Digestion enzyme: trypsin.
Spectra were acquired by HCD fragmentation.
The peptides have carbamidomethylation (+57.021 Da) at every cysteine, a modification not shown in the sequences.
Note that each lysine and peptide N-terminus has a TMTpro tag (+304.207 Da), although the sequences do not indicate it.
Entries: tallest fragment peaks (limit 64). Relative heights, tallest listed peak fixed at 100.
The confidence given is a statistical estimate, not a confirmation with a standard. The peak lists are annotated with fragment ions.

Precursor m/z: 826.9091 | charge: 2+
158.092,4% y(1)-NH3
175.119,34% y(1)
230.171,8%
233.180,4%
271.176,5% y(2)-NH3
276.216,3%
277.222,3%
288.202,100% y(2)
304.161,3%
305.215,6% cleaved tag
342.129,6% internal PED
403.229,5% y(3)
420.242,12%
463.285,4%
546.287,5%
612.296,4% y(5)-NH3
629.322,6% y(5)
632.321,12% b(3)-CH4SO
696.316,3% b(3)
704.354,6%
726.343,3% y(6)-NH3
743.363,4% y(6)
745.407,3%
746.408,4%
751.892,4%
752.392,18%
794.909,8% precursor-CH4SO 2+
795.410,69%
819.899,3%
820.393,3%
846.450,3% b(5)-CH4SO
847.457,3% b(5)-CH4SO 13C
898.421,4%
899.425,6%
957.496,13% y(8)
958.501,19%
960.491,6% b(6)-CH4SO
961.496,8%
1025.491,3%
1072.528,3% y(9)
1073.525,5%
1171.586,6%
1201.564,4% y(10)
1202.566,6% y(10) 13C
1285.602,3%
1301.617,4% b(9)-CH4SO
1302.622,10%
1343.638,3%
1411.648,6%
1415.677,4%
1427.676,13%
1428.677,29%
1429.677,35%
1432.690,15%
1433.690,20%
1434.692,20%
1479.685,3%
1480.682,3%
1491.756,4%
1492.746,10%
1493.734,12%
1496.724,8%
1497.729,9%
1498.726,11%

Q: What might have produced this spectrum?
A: M[Oxidation]EDLTNPEDIR
Est. probability: 0.99

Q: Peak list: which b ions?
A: b3.